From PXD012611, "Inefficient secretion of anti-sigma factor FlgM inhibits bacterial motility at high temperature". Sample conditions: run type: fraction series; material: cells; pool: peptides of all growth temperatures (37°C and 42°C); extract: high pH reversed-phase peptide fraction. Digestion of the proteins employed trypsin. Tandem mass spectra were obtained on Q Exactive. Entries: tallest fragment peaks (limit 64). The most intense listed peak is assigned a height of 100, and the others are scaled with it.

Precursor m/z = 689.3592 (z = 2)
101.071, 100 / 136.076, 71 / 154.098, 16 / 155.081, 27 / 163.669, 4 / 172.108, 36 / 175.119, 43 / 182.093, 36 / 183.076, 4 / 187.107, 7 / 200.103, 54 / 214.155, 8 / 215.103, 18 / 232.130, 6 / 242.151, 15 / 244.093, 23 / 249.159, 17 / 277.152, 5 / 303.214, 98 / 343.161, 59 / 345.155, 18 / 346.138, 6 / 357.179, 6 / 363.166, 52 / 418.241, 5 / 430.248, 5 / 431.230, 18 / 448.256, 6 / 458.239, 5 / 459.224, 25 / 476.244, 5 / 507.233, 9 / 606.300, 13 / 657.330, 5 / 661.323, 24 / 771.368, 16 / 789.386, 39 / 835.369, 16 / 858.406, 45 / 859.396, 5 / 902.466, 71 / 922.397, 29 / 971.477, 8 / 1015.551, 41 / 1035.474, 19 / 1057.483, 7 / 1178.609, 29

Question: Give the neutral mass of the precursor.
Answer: 1376.704 Da, where the mass equals 2 times (m/z − 1.00728).

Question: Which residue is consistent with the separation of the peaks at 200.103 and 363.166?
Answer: Delta = 163.063; match: tyrosine (Y) (residue mass 163.063).

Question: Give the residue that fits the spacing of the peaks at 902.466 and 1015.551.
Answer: For a gap of 113.085, the match is leucine or isoleucine (L/I), with residue mass 113.084.

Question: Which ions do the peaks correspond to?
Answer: 175.119 (y1 +R), 303.214 (y2 +K), 418.241 (y3 +D), 661.323 (y5 +NE), 789.386 (y6 +Q), 902.466 (y7 +L), 1015.551 (y8 +I), 1178.609 (y9 +Y), 200.103 (b2 +QA), 363.166 (b3 +Y), 476.244 (b4 +I), 771.368 (y6-H2O), 182.093 (b2-H2O), 183.076 (b2-NH3), 345.155 (b3-H2O), 346.138 (b3-NH3), 458.239 (b4-H2O), 459.224 (b4-NH3), 1057.483 (b9-H2O), 101.071 (a1), 172.108 (a2), 448.256 (a4), 214.155 (internal-LQ-CO), 242.151 (internal-LQ), 244.093 (internal-NE), 249.159 (internal-YI-CO), 277.152 (internal-YI), 136.076 (immonium Y)

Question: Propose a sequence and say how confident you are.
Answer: QAYILQNEDKR
Assignment confidence: 99%
Looks chimeric with: VDQLSNDVNAM[+15.9949]R, 2+, precursor 689.32. Ions: 215.103 (b2), 343.161 (b3), 507.233 (y4), 606.300 (y5), 835.369 (y7), 922.397 (y8)